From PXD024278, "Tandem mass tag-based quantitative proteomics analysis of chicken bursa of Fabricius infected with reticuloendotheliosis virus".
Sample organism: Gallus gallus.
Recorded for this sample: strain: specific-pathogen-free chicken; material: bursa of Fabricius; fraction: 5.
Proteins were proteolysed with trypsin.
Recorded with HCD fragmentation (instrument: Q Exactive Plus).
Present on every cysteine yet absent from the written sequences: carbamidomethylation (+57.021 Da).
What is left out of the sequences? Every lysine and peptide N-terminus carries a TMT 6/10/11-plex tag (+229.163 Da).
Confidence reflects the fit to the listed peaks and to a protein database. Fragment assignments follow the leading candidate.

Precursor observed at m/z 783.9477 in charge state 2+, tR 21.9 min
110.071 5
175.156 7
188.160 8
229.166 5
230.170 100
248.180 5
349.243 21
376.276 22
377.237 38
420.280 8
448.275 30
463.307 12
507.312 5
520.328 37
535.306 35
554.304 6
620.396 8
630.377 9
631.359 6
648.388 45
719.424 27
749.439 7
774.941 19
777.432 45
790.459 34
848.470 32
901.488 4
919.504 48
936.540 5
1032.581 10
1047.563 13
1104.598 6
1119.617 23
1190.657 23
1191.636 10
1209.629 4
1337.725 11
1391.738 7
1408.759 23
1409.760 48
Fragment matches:
230.17,cleaved tag
349.24,a1
376.28,y1
377.24,b1
420.28,a2
448.28,b2
463.31,y2
507.31,a3
520.33,y3
535.31,b3
620.40,a4
630.38,b4-18
631.36,y4-17
648.39,b4
719.42,y5
749.44,a5
774.94,prec-18^2
777.43,b5
790.46,y6
848.47,b6
901.49,b7-18
919.50,b7
1032.58,y8
1047.56,b8
1119.62,y9
1190.66,y10
Leading candidate: FASLEAAQGSK, probability 99%
Mods: only the fixed ones | Chemical formula: C64[13C]8H117N15[15N]2O21 | Cleavages seen: 10 of 10 | Order not shown by the fragments: none